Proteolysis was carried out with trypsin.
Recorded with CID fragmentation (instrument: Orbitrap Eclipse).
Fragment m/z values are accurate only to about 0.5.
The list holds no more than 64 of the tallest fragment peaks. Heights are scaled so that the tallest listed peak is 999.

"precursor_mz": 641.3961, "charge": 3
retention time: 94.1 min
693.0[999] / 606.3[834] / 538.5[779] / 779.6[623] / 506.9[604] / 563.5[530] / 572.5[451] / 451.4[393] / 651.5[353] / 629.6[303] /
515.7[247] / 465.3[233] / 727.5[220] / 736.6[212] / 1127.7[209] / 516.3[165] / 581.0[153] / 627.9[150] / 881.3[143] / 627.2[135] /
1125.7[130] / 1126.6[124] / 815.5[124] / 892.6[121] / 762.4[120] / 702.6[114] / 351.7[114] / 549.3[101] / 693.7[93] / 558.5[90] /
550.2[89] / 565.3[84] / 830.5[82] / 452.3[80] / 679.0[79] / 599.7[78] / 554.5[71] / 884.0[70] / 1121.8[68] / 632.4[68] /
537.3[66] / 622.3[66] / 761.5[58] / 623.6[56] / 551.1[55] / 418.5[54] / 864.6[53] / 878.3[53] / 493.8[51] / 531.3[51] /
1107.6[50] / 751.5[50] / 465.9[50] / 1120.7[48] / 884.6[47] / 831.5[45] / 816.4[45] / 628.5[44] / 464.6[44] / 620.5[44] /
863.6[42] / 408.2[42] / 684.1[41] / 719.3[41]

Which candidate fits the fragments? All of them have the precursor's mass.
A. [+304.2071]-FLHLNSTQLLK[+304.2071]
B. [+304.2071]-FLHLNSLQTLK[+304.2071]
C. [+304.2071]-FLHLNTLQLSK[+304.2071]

Candidate C, [+304.2071]-FLHLNTLQLSK[+304.2071].

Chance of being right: 99%
Fragment assignments: 351.7 = b(3)(2+) | 451.4 = y(1) | 465.3 = b(5)(2+) | 506.9 = b(6)-18(2+) | 515.7 = b(6)(2+) | 537.3 = a(2) | 538.5 = y(2) | 554.5 = y(7)(2+) | 563.5 = b(7)-18(2+) | 565.3 = b(2) | 572.5 = b(7)(2+) | 651.5 = y(3) | 693.0 = b(9)(2+) | 702.6 = b(3) | 736.6 = b(10)(2+) | 761.5 = y(4)-18 | 762.4 = y(4)-17 | 779.6 = y(4) | 815.5 = b(4) | 816.4 = b(4) M+1 | 892.6 = y(5)